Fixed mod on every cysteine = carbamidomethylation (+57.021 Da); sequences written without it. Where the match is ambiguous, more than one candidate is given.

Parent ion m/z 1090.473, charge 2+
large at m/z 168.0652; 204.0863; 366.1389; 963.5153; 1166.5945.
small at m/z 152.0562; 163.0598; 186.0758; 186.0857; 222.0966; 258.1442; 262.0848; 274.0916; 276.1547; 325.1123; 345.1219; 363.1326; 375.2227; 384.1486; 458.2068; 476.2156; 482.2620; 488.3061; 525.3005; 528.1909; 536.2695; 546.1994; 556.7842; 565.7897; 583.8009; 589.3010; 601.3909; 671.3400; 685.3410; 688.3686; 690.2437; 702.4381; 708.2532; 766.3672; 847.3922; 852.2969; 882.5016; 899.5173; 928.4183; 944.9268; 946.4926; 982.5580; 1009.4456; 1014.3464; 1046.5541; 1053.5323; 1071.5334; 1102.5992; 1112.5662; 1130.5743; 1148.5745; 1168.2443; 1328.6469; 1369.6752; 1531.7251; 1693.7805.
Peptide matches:
1. N(HexNAc2Hex5)M(ox)TLLVEK 0.90
Mods: an N-glycan of composition HexNAc2Hex5 on N1 and oxidation on M2; Elemental formula: C87H150N12O49S; Monoisotopic mass: 2178.9335 Da; Matched intensity: 76%; Cleavages seen: 5 of 7; Precursor neutral mass: 2178.931 Da; Residues the ladder does not order: N1-M2, E7-K8
What each peak is:
276.1547 y2+
375.2227 y3+
488.3061 y4+
601.3909 y5+
702.4381 y6+
262.0848 b2+
363.1326 b3+
476.2156 b4+
589.3010 b5+
688.3686 b6+
258.1442 y2-H2O+
345.1219 b3-H2O+
458.2068 b4-H2O+
525.3005 b5-CH4SO+
671.3400 b6-NH3+
168.0652 HexNAc-2H2O oxonium
186.0758 HexNAc-H2O oxonium
204.0863 HexNAc oxonium
366.1389 HexHexNAc oxonium
482.2620 Y0++
528.1909 Hex2HexNAc oxonium
583.8009 Y1++
685.3410 Y2++
766.3672 Y3++
847.3922 Y4++
928.4183 Y5++
963.5153 Y0+
1166.5945 Y1+
1369.6752 Y2+
1531.7251 Y3+
1693.7805 Y4+

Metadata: The digesting enzyme was trypsin. Peptide fragmentation: HCD.